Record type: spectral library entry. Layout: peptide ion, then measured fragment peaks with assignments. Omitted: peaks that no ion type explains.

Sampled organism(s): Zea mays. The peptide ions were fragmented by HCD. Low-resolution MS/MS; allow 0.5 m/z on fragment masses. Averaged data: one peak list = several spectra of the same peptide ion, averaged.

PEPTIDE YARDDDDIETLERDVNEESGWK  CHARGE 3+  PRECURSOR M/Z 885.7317
130.15	23	y1-NH3
147.19	33	y1
159.11	71	immonium W
316.24	6	y2-NH3
333.26	16	y2
390.29	15	y3
477.36	31	y4
478.40	9	y4 M+1
606.50	12	y5
610.47	10	y10 2+
621.38	8	b5
735.53	8	y6
736.41	14	b6
737.38	7	b6 M+1
782.11	9	y13 2+
797.18	9	b13 2+
837.66	7	y14-H2O 2+
849.50	9	y7
851.46	23	b7
852.45	8	b7 M+1
854.69	42	b14 2+
903.18	19	y15 2+
948.53	8	y8
960.90	22	y16 2+ or b16 2+
1025.75	37	b17 2+
1075.93	14	y18 2+
1090.32	61	b18 2+
1093.56	10	b9
1133.33	18	y19 2+
1153.28	14	b20-H2O 2+
1162.33	100	b20 2+
1176.53	6	b10-H2O
1255.32	41	b21 2+
1436.72	7	b12
Estimated probability: 99%

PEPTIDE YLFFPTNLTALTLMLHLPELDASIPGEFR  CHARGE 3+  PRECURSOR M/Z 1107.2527
277.12	84	b2
303.14	8	y5 2+
322.13	11	y2
424.20	37	b3
425.10	10	b3 M+1
571.34	9	b4
605.29	26	y5
606.33	10	y5 M+1
775.53	7	y21 3+
805.39	7	y7
876.42	22	y8
877.35	9	y8 M+1
917.47	11	y25 3+
991.56	8	y9
1104.61	9	y10
1112.28	9	y20 2+
1162.79	15	y21 2+
1330.67	62	y12
1331.65	39	y12 M+1
1375.54	100	y25 2+
1443.75	19	y13
1444.75	7	y13 M+1
1448.97	17	y26 2+
1522.47	8	y27 2+
1580.78	11	y14
1581.76	10	y14 M+1
Estimated probability: 99%

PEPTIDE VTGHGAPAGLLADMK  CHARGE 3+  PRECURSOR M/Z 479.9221
147.18	44	y1
173.20	16	a2
201.19	19	b2
260.23	18	y2-H2O
278.23	100	y2
310.91	15	b7 2+
367.28	8	a4
393.26	30	y3
395.38	10	b4
424.30	34	a5
431.32	6	b10 2+
434.34	7	b5-H2O
446.30	6	y4-H2O
452.31	17	b5
464.33	70	y4
465.23	10	y4 M+1
495.37	20	a6
505.33	16	b6-H2O
523.40	82	b12 2+ or b6
577.39	93	y5
578.38	18	y5 M+1
690.46	11	y6
691.45	12	b8
730.45	13	b9-H2O or y7-NH3
747.52	37	y7
748.49	83	b9
749.48	16	b9 M+1
818.51	15	y8
843.53	7	b10-H2O
861.55	38	b10
862.57	10	b10 M+1
915.57	10	y9
Estimated probability: 99%